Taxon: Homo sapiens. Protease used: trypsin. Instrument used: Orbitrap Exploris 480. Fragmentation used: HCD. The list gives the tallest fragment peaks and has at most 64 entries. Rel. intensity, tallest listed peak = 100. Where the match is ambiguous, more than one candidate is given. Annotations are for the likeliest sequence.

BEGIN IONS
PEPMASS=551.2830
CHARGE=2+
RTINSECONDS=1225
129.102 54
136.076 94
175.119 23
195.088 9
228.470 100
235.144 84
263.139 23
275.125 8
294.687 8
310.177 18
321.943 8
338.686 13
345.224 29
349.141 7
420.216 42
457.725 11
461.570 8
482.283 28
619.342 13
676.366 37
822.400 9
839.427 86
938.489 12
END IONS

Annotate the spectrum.
- 136.08: Imm-Y
- 175.12: y1
- 195.09: internal-GH
- 235.14: a2
- 263.14: b2
- 275.13: internal-HH
- 310.18: y5 2+
- 338.69: y6 2+
- 345.22: y3
- 420.22: y7 2+
- 482.28: y4
- 619.34: y5
- 676.37: y6
- 822.40: y7-NH3
- 839.43: y7
- 938.49: y8

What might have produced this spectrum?
YVYGHHGIR, 99%

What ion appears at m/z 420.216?
The annotation at m/z 420.216 is y7 2+, which stands for the last 7 residues (YGHHGIR), charge 2+.